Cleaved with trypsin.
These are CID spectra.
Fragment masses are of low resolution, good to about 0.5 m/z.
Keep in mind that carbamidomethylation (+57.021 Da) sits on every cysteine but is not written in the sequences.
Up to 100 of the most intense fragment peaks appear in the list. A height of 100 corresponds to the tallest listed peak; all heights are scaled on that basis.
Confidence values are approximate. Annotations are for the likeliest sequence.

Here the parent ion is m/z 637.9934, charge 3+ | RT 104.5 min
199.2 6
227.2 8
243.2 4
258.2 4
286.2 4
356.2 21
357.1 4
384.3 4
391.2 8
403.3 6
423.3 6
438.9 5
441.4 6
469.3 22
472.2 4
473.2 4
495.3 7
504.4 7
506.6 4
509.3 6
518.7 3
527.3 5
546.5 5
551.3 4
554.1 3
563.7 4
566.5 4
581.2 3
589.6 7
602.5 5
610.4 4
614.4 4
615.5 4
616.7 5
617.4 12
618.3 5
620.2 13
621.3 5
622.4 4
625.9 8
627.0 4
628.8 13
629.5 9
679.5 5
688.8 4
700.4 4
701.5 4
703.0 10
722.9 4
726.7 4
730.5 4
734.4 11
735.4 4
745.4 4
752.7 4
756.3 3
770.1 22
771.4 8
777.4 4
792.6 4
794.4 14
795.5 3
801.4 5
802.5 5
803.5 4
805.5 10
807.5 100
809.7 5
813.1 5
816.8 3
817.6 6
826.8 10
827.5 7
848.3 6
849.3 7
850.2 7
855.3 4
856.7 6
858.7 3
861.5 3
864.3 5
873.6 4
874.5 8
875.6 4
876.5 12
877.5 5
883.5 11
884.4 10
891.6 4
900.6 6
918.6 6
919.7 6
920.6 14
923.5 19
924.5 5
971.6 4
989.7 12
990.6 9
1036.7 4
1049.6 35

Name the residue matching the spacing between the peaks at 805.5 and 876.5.
The gap is 71.0, which matches alanine (A), residue mass 71.0.

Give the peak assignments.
{"423.3": "y(3) +YLK", "551.3": "y(4) +Q", "679.5": "y(5) +Q", "794.4": "y(6) +D", "923.5": "y(7) +E", "1036.7": "y(8) +L", "734.4": "b(7)", "805.5": "b(8) +A", "876.5": "b(9) +A", "989.7": "b(10) +L", "826.8": "b(15)++", "883.5": "b(16)++ +L", "874.5": "b(16)-H2O++", "617.4": "b(12)++ or b(6)-H2O", "735.4": "b(7) iso1", "795.5": "y(6) iso1", "877.5": "b(9) iso1", "924.5": "y(7) iso1", "990.6": "b(10) iso1"}

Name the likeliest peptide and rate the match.
ISEYAAVAALEDQQYLK (prob. 99%)

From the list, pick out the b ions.
b7, b8, b9, b10, b15 and b16.

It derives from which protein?
Histidinol-phosphate aminotransferase (hisC, A6QF32), residues 255 to 271.

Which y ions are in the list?
y3, y4, y5, y6, y7 and y8.

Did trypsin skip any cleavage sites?
No missed cleavages.